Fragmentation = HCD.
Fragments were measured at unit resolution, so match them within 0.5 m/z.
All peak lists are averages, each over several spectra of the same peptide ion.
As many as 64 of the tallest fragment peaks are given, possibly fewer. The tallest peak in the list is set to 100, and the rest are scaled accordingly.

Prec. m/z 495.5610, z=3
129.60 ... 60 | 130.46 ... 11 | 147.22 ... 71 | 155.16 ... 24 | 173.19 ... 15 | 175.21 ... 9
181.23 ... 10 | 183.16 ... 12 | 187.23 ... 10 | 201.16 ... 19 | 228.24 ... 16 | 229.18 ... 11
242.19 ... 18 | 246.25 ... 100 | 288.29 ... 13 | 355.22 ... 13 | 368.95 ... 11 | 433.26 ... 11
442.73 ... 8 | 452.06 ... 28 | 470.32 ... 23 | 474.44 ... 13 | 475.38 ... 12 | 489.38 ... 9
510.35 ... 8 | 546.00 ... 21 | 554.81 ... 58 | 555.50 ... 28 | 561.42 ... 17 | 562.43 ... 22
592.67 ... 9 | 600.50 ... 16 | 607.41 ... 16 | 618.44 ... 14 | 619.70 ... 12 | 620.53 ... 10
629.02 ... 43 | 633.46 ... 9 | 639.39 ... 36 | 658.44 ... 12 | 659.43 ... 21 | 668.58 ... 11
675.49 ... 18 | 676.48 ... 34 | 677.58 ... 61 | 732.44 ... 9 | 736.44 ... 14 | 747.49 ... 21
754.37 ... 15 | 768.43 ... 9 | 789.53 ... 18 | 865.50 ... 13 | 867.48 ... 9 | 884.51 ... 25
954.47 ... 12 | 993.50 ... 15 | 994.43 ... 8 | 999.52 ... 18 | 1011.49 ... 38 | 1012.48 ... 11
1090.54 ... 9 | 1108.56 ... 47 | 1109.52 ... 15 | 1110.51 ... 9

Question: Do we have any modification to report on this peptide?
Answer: No, there is none to report.

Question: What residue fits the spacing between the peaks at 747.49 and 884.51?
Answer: The residue matching the gap of 137.02 is histidine (H), residue mass 137.06.

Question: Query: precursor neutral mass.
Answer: 1483.661 Da. Working: subtract the proton mass 1.00728 from the m/z, then multiply by 3.

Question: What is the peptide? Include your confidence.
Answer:
* MPGSLDHEEQDVK (confidence 99%)

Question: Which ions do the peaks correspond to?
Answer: 246.25 y2, 147.22 y1, 677.58 y12^2+, 629.02 y11^2+, 884.51 y7, 747.49 y6, 201.16 a2, 999.52 y8, 228.24 y2-18, 600.50 y10^2+, 618.44 y5, 355.22 b4-18, 181.23 y3^2+, 867.48 b8, 489.38 y4, 442.73 y7^2+

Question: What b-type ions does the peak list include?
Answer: b8.

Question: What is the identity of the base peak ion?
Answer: That's y2 at m/z 246.25, in other words the last 2 residues (VK), charge 1+.

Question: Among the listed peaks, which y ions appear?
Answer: y1, y2, y3, y4, y5, y6, y7, y8, y10, y11 and y12.

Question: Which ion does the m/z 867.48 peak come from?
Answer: Peak at m/z 867.48, assigned b8: the first 8 residues (MPGSLDHE), charge 1+.